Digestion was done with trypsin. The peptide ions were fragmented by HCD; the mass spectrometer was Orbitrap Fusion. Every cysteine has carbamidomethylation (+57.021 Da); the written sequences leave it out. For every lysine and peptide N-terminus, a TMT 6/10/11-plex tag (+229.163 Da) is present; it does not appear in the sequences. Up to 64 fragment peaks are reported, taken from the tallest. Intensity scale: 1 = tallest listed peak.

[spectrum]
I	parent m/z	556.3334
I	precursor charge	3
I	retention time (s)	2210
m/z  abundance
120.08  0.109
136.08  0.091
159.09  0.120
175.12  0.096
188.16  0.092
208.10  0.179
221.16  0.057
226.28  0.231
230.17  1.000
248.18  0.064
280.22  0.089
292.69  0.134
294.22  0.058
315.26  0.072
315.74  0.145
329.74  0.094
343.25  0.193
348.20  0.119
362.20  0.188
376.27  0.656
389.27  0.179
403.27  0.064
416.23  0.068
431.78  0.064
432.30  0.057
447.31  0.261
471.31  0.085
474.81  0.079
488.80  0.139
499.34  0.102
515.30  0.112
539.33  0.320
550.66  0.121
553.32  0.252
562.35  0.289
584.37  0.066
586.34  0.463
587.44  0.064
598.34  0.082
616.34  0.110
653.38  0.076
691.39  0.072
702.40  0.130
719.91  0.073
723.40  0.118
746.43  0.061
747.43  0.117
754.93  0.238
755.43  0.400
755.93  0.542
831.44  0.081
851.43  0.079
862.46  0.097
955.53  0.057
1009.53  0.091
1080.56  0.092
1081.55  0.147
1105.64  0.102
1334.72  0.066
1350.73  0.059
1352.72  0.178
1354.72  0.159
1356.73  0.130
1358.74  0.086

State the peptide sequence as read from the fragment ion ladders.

Neutral mass 1665.978 Da (precursor m/z 556.3334, 3+).

Starting from water plus a proton (19.018), the y series reads from the C-terminus:
y1 376.27: +357.25 = K(+229.16)
y2 562.35: +186.08 = W
y3 691.39: +129.04 = E
y5 862.46: +171.07 = a gap that fits G + N (order open)
y6 1009.53: +147.07 = F
y7 1080.56: +71.03 = A
The last y ion falls 586.43 short of MH+, which corresponds to K(+229.16) with the terminal +229.16

Sequence with mass gaps: KAF<171.07>EWK.

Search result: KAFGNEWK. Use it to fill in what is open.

The gap of 171.07 is GN, calculated 171.064.
The whole peptide comes to 1665.981 Da, against 1665.978 measured.

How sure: 99%
Matched peaks:
- 120.08: immonium F
- 159.09: immonium W
- 230.17: whole tag
- 294.22: b1++
- 329.74: b2++
- 376.27: y1
- 403.27: b3++
- 431.78: b4++
- 488.80: b5++
- 550.66: prec-NH3+++
- 553.32: b6++
- 562.35: y2
- 691.39: y3
- 862.46: y5
- 1009.53: y6
- 1080.56: y7
- 1105.64: b6